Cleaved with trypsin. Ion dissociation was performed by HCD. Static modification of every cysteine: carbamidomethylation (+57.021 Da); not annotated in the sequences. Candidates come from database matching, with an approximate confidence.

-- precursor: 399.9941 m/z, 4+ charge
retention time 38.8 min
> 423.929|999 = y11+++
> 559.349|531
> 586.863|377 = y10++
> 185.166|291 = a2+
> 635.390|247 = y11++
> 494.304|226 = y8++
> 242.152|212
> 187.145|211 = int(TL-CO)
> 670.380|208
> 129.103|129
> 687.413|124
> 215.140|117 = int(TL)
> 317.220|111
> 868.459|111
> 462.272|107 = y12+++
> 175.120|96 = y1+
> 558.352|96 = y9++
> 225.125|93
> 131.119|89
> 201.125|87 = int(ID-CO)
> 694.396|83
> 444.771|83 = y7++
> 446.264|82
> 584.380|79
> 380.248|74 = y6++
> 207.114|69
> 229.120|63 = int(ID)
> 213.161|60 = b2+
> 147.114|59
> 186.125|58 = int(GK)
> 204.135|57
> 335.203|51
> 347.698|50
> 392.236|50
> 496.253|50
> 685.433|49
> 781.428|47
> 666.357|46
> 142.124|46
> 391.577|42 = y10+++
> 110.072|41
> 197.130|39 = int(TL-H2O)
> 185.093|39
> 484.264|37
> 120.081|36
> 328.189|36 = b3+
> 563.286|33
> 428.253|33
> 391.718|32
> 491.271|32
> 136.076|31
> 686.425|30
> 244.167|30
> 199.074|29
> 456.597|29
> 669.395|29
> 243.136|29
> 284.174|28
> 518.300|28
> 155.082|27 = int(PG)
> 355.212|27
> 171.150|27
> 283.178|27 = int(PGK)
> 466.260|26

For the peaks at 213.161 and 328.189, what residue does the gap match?
Gap: 115.028 | Match: aspartate (D) | Residue mass: 115.027

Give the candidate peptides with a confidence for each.
VIDPGKVETLTIRR (99%)

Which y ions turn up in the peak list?
y1, y6, y7, y8, y9, y10, y11 and y12.